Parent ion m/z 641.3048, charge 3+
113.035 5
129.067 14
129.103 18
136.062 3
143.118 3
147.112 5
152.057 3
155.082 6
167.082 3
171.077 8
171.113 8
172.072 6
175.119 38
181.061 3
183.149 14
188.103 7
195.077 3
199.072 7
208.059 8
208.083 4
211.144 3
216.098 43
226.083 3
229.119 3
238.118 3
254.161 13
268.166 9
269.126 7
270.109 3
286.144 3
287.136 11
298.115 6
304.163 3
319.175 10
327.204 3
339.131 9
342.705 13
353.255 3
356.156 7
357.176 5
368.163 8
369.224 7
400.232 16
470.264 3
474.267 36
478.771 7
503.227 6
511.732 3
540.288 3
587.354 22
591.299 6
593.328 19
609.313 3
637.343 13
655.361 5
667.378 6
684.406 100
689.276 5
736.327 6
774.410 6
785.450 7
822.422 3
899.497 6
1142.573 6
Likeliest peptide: TNAS(+79.97)PTKENNTPLGIER, 90% / TNASPT(+79.97)KENNTPLGIER, 5%
Mods: phosphorylation on S4
Monoisotopic mass: 1920.8942 Da
Bond coverage: 10 of 16
Protein: SH3 domain-containing protein (NCU10905, A7UWG5)
Protein's organism: Neurospora crassa
Measured neutral mass: 1920.893 Da
Order taken from the database: T1-N2, S4-K7, E8-N9, G14-I15
Fragment ions under the best match: y1 175.12; y2 304.16; y4 474.27; y5 587.35; y6 684.41; y6²⁺ 342.71; y7 785.45; y8 899.50; y10 1142.57; b2 216.10; b3 287.14; y6-NH3 667.38; b2-NH3 199.07; b3-H2O 269.13; b3-NH3 270.11; b4-H3PO4 356.16; a2 188.10; LG-CO internal 143.12; LG internal 171.11; PL-CO internal 183.15; PL internal 211.14; PLG internal 268.17; PTK internal 327.20

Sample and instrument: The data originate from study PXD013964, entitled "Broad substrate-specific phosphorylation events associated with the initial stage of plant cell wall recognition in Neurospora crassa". Sample from Neurospora crassa. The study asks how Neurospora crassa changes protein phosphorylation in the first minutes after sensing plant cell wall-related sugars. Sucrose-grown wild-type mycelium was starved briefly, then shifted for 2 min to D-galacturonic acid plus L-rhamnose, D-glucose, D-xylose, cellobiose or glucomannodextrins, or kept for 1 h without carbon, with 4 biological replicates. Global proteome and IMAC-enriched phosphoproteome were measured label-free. Peptides were produced with trypsin as the protease. Note that the instrument was Q Exactive.